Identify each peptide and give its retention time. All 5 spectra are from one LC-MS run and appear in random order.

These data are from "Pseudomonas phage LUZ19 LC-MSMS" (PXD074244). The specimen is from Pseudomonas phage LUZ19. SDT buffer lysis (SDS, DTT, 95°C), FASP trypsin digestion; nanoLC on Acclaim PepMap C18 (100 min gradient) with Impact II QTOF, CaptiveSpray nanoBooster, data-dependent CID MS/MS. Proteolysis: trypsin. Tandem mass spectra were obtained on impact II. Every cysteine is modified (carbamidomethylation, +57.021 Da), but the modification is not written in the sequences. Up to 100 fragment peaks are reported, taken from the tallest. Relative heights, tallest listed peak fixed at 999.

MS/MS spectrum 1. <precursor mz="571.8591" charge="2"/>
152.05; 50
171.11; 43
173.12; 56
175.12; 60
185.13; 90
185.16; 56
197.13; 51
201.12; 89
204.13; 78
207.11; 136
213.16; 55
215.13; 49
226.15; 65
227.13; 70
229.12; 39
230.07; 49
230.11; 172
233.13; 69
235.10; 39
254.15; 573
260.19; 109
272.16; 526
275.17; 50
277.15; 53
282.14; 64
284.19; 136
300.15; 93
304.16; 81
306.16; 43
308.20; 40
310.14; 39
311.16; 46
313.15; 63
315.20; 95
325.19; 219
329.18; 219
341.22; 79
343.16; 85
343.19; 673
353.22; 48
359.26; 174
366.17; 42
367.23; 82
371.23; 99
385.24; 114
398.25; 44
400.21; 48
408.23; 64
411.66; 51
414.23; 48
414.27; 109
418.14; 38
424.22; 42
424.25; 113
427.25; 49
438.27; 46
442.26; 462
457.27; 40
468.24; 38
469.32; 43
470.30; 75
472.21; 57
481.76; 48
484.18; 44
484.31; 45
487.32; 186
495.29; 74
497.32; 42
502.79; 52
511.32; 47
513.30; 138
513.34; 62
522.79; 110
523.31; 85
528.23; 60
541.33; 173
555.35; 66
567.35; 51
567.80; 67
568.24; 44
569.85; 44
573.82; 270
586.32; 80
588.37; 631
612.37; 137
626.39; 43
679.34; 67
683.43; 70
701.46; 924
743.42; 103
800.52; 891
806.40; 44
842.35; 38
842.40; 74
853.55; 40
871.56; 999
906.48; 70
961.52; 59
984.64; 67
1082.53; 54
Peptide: ASLAVLTQVIK, 99%
Identified fragments: y8 (871.56), y6 (701.46), y7 (800.52), b4 (343.19), y5 (588.37), b3-H2O (254.15), b3 (272.16), b5 (442.26), int(TQV) (329.18), b4-H2O (325.19), y4 (487.32), y3 (359.26), int(LAV) (284.19), int(AVLT) (385.24), b5-H2O (424.25), y2 (260.19), a5 (414.27), int(SLAV) (371.23), int(LA) (185.13), y4-NH3 (470.30), y6-H2O (683.43), y9 (984.64), b6 (555.35), y9-NH3 2+ (484.31), y8-H2O (853.55)
Eluted at 60.9 min

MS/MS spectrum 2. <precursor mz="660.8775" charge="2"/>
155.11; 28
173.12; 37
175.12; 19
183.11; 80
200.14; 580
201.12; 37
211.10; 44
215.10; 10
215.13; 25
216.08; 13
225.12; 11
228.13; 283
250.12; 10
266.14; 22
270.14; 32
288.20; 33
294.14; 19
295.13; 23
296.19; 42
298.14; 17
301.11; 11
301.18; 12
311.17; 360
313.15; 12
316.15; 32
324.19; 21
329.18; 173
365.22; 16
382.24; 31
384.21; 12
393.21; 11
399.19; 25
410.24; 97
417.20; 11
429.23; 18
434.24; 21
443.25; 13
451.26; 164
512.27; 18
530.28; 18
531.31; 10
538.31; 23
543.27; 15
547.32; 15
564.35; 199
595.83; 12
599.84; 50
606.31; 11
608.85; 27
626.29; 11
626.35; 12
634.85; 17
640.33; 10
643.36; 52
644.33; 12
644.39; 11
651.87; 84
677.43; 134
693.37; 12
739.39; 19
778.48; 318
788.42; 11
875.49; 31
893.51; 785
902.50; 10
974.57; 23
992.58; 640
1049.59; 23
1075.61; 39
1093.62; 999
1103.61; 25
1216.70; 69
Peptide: NLTVDTLLYLR, 99%
Identified fragments: y9 (1093.62), y7 (893.51), y8 (992.58), b3-H2O (311.17), y6 (778.48), b2 (228.13), y4 (564.35), b3 (329.18), y3 (451.26), y5 (677.43), b4-H2O (410.24), precursor-H2O 2+ (651.87), b2-NH3 (211.10), y9-H2O (1075.61), y2 (288.20), int(TVD) (316.15), y7-H2O (875.49), y9-H2O 2+ (538.31), y8-H2O (974.57), y3-NH3 (434.24), b7-H2O (739.39), b5 (543.27), y9 2+ (547.32), int(DTLL) (443.25), b6 (644.33), a3 (301.18), int(TVDT) (417.20)
Eluted at 69.3 min

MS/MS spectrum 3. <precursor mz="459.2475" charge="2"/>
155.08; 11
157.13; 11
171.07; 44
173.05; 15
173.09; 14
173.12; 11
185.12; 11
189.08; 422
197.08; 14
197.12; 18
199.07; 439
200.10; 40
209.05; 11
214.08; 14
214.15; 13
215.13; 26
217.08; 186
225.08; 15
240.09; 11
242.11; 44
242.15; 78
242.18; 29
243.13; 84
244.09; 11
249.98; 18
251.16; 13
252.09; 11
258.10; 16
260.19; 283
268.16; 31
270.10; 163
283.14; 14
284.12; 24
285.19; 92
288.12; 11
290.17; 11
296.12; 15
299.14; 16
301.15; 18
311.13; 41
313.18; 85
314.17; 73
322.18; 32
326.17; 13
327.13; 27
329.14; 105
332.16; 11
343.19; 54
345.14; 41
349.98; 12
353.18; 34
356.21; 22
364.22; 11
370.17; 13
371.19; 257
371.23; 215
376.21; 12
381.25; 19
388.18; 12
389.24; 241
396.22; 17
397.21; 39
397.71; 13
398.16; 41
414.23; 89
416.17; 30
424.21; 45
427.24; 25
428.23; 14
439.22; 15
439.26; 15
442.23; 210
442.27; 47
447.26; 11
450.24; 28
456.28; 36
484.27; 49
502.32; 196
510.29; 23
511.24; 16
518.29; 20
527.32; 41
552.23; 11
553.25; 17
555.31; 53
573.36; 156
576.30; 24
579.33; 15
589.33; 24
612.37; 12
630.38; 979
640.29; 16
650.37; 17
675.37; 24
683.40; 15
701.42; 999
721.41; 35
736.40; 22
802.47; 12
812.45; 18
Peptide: DTAGAIELK, 99%
Identified fragments: y7 (701.42), y6 (630.38), b2-H2O (199.07), a2 (189.08), y2 (260.19), int(GAIE) (371.19), y3 (389.24), y3-H2O (371.23), y4 (502.32), b2 (217.08), b3-H2O (270.10), y5 (573.36), int(AGAI) (313.18), int(IE) (243.13), int(GAI) (242.15), int(AIE) (314.17), b5-H2O (398.16), b4 (345.14), b5 (416.17), precursor-H2O 2+ (450.24), b4-H2O (327.13), int(IEL) (356.21), int(TAGA) (301.15), b6-H2O (511.24), b7-H2O (640.29), y7-H2O (683.40), y6-H2O (612.37), y8 (802.47), b3 (288.12)
Eluted at 40.8 min

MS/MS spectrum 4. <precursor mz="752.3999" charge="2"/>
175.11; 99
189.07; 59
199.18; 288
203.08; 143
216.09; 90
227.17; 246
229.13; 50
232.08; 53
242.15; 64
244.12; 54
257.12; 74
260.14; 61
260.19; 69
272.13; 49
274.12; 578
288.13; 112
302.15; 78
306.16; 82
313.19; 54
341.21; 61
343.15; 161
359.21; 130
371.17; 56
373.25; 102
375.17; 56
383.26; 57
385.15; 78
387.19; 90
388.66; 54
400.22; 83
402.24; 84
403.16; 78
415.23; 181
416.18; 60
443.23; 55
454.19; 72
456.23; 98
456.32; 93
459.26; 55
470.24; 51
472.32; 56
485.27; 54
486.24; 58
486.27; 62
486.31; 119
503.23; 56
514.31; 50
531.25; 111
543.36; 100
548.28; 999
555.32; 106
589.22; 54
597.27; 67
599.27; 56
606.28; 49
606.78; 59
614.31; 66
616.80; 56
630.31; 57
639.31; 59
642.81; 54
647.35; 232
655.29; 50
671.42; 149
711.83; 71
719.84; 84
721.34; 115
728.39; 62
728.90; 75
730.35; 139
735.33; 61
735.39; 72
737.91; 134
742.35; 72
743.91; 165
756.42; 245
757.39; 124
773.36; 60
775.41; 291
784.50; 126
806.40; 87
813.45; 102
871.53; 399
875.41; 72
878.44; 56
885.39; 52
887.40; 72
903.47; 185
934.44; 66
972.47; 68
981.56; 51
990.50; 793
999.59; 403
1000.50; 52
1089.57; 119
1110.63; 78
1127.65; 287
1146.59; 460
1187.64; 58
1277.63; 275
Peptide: LLMGVSQQVPFER, 99%
Identified fragments: y4 (548.28), y8 (990.50), y10 (1146.59), y6 (775.41), a2 (199.18), y11 (1277.63), b2 (227.17), y5 (647.35), y7 (903.47), b4 (415.23), y6-H2O (757.39), a5 (486.31), y9 (1089.57), y4-NH3 (531.25), y11 2+ (639.31), y5-NH3 (630.31), int(MGVS) (375.17), y7-H2O 2+ (443.23), b5 (514.31)
Eluted at 58.9 min

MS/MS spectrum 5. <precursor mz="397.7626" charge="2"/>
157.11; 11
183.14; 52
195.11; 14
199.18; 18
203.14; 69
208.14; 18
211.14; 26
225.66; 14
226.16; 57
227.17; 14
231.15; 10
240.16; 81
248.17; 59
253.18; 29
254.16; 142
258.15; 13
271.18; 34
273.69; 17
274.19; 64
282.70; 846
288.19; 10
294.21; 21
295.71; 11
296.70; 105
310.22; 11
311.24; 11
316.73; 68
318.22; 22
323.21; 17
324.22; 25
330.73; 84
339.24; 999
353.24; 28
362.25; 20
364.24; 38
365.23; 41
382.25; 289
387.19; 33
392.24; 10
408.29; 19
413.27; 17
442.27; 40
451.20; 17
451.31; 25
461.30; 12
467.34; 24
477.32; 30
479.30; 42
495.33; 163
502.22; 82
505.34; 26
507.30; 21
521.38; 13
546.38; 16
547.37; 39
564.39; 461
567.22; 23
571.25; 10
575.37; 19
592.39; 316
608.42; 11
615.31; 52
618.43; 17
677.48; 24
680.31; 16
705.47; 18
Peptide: RPKPILA, 90%
Identified fragments: a5 (564.39), b5 (592.39), b3 (382.25), b2 (254.16), b5 2+ (296.70), b4 2+ (240.16), y2 (203.14), b4 (479.30), b3-NH3 (365.23), b3-H2O (364.24), y5 2+ (271.18), b6 2+ (353.24), a4 (451.31), int(PIL) (324.22), a6 (677.48), b5-NH3 (575.37), b6 (705.47), int(PKP) (323.21), y4 (413.27), b4-H2O (461.30), b4-H2O 2+ (231.15), b5-NH3 2+ (288.19)
Eluted at 27.9 min